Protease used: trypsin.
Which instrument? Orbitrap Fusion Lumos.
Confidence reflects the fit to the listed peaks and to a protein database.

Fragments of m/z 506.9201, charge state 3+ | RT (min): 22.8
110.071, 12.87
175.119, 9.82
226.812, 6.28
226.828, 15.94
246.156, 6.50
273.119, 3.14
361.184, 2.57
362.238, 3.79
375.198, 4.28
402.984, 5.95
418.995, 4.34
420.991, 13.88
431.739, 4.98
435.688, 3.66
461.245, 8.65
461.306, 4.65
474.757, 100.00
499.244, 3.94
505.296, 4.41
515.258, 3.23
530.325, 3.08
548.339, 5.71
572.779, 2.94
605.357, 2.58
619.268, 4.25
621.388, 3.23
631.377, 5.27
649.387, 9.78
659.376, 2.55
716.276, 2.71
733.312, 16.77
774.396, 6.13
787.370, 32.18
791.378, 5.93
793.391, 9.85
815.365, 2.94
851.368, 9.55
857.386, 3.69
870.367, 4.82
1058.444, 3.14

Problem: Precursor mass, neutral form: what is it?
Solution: The value is 1517.738 Da, the product of (m/z − 1.00728) and 3.

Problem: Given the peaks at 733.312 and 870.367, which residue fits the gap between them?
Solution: The gap is 137.055, which matches histidine (H), residue mass 137.059.

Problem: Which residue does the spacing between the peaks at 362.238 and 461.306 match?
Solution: Gap: 99.068 | Match: valine (V) | Residue mass: 99.068

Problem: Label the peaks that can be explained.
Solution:
- 175.12: y1 +R
- 246.16: y2 +A
- 375.20: y3 +E
- 619.27: y5 +ED
- 733.31: y6 +N
- 870.37: y7 +H
- 435.69: y7^2+
- 1058.44: y9 +ST
- 362.24: b1 +(+304.21)-G
- 461.31: b2 +V
- 548.34: b3 +S
- 649.39: b4 +T
- 515.26: b7^2+ +HNE
- 572.78: b8^2+ +D
- 716.28: y6-NH3
- 530.33: b3-H2O
- 631.38: b4-H2O
- 621.39: a4
- 110.07: immonium H

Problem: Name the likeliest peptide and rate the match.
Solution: (+304.21)-GVSTHNEDEAR (prob. 0.99)